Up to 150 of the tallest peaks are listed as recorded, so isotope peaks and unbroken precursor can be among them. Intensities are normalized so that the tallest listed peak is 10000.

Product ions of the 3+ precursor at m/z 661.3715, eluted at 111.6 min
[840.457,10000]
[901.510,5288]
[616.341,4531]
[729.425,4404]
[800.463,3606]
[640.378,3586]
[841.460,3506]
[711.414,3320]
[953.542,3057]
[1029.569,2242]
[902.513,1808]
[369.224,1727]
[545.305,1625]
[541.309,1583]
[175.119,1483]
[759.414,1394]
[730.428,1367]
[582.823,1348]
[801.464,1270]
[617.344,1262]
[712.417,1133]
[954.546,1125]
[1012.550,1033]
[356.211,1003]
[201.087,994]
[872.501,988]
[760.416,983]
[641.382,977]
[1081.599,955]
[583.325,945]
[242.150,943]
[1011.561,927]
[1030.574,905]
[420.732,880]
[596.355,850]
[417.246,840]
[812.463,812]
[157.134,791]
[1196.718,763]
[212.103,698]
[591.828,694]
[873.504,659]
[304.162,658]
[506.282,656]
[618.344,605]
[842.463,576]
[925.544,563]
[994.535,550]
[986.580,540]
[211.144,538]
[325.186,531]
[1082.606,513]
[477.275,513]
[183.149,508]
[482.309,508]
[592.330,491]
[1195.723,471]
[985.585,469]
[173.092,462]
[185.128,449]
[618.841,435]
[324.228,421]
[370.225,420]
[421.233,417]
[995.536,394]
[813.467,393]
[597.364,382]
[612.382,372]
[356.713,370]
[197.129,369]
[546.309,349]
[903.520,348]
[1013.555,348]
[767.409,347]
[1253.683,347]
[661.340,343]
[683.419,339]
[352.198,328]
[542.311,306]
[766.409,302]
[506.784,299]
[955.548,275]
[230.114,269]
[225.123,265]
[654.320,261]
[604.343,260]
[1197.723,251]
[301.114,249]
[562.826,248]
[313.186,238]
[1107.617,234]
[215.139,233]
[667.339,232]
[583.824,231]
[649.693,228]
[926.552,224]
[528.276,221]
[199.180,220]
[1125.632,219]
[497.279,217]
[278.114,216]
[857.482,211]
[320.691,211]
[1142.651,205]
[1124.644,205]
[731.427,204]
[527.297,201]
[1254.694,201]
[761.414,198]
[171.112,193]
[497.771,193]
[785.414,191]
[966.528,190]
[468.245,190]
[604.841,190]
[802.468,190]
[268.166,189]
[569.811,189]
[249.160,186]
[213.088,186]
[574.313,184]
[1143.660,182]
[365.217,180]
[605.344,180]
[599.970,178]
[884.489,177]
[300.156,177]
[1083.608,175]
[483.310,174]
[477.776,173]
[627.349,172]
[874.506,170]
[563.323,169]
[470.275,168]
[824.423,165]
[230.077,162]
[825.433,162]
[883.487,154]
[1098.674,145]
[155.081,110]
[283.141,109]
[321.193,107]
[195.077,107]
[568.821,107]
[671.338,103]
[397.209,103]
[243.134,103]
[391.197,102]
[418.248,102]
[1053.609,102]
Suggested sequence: RLEAAVAELQTALAQLER (confident, 99%)
Chemical formula: C85H148N26O28
Calculated monoisotopic mass: 1981.0956 Da
Mass error: -1.5 ppm
Bond coverage: 14 of 17
Stretches of unproven order: R1-A4
Peak labels: 155.081 int. TA-H2O, 171.112 int. AV, 173.092 int. TA, 175.119 y1+, 201.087 int. EA, 212.103 int. QT-H2O, 215.139 int. LE-CO, 225.123 int. LE-H2O, 230.114 int. QT, 242.150 int. LQ, 243.134 int. LE, 300.156 int. VAE, 304.162 y2+, 313.186 int. LAQ, 320.691 b6++, 321.193 b6++ isotope, 356.211 b7++, 356.713 b7++ isotope, 365.217 y6++, 417.246 y3+, 418.248 y3+ isotope, 420.732 b8++, 421.233 b8++ isotope, 470.275 b4+, 477.275 b9++, 477.776 b9++ isotope, 506.282 y9-H2O++, 506.784 y9-H2O++ isotope, 527.297 y4-H2O+, 528.276 y4-NH3+, 541.309 b5+, 542.311 b5+ isotope, 545.305 y4+, 546.309 y4+ isotope, 562.826 y10-H2O++, 563.323 y10-H2O++ isotope, 582.823 b11-H2O++, 583.325 b11-H2O++ isotope, 583.824 b11-H2O++ 2nd isotope, 591.828 b11++, 592.330 b11++ isotope, 612.382 a6+, 616.341 y5+, 617.344 y5+ isotope, 618.344 y5+ 2nd isotope, 627.349 b12++, 640.378 b6+, 641.382 b6+ isotope, 683.419 a7+, 711.414 b7+, 712.417 b7+ isotope, 729.425 y6+, 730.428 y6+ isotope, 731.427 y6+ 2nd isotope, 800.463 y7+, 801.464 y7+ isotope, 802.468 y7+ 2nd isotope, 812.463 a8+, 813.467 a8+ isotope, 840.457 b8+, 841.460 b8+ isotope, 842.463 b8+ 2nd isotope, 884.489 y8-NH3+, 901.510 y8+, 902.513 y8+ isotope, 903.520 y8+ 2nd isotope, 925.544 a9+, 926.552 a9+ isotope, 953.542 b9+, 954.546 b9+ isotope, 955.548 b9+ 2nd isotope, 1011.561 y9-H2O+, 1012.550 y9-NH3+, 1013.555 y9-NH3+ isotope, 1029.569 y9+, 1030.574 y9+ isotope, 1053.609 a10+, 1081.599 b10+, 1082.606 b10+ isotope, 1083.608 b10+ 2nd isotope, 1124.644 y10-H2O+, 1125.632 y10-NH3+, 1142.651 y10+, 1143.660 y10+ isotope, 1253.683 b12+, 1254.694 b12+ isotope
Probable second peptide in the scan: AINDAVSIPIIIYNIPPR, charge 3, m/z 660.38; its peaks: 185.128 b2+, 369.224 y3+, 482.309 y4+, 596.355 y5+, 671.338 b7+, 759.414 y6+, 872.501 y7+, 985.585 y8+, 1098.674 y9+, 1195.723 y10+

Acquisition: Material from Methylocystis hydrogenophila was analysed. Sample details: strain: SC2; material: cells. The proteins were cleaved with trypsin. Tandem mass spectra were obtained on Q Exactive.